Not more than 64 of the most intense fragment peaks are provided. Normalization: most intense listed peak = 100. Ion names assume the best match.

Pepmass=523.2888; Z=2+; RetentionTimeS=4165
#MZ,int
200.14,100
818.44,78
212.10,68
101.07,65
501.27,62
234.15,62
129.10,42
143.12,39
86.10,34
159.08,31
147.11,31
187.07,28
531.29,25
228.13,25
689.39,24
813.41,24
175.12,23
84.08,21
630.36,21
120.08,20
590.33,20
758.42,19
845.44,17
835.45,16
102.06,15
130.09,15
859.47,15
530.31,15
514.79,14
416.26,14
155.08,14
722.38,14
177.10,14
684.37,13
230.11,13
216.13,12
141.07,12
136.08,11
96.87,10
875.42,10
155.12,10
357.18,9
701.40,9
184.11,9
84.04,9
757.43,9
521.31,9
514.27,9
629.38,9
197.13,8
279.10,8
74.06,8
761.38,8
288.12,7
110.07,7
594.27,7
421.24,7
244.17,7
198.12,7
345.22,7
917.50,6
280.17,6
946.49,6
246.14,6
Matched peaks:
m/z 175.12: y1 +R
m/z 590.33: y5
m/z 689.39: y6 +V
m/z 818.44: y7 +E
m/z 917.50: y8 +V
m/z 228.13: b2 +(cam)-AV
m/z 357.18: b3 +E
m/z 101.07: a1
m/z 200.14: a2
m/z 74.06: imm T
m/z 84.04: imm E-H2O
m/z 102.06: imm E
Proposed sequence: (cam)-AVEVTNVTR (confidence 80%) / something else (confidence 20%)

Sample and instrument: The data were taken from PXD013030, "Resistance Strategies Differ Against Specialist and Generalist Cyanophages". The sample: organism: Synechococcus; treatment: cyanophage infection. Digest: trypsin. Fragmentation was carried out by HCD, with Q Exactive as the instrument.